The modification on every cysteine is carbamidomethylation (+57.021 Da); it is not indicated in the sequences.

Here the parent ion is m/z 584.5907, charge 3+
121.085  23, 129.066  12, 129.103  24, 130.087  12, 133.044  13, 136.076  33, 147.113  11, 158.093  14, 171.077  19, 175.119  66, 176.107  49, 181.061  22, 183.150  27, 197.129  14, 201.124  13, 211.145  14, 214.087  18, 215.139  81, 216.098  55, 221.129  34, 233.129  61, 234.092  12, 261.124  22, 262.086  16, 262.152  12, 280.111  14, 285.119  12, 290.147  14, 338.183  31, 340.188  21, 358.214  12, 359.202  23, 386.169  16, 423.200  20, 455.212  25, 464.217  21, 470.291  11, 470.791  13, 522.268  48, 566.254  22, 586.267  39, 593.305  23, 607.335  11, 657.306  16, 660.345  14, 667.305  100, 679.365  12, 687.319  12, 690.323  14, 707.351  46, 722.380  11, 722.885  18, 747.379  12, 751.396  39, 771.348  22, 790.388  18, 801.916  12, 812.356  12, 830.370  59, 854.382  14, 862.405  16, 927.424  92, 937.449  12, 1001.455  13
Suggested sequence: SQCTPLFM[+15.9949]NAYTM[+15.9949]R
Assignment confidence: 0.99
Chemical formula: C73H114N20O24S3
Monoisotopic mass: 1750.7477 Da
Explained intensity: 28%
Bond coverage: 7 of 13
Observed mass: 1750.750 Da
Stretches of unproven order: S1-Q2, C3-L6, F7-M8, T12-M13
Marked peaks:
133.044	Imm-C(cam)
136.076	Imm-Y
158.093	y1-NH3
175.119	y1
216.098	b2
359.202	y3-CH4SO
423.200	y3
522.268	y4-CH4SO
586.267	y4
593.305	y5-CH4SO
657.306	y5
687.319	b6
707.351	y6-CH4SO
771.348	y6
854.382	y7-CH4SO
1001.455	y8-CH4SO

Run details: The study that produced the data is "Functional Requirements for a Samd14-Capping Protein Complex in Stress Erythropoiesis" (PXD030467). Recorded for this sample: organism: Mus musculus; material: G1E-ΔEnh cells, anti-HA pulldown. Acquisition instrument: Q Exactive.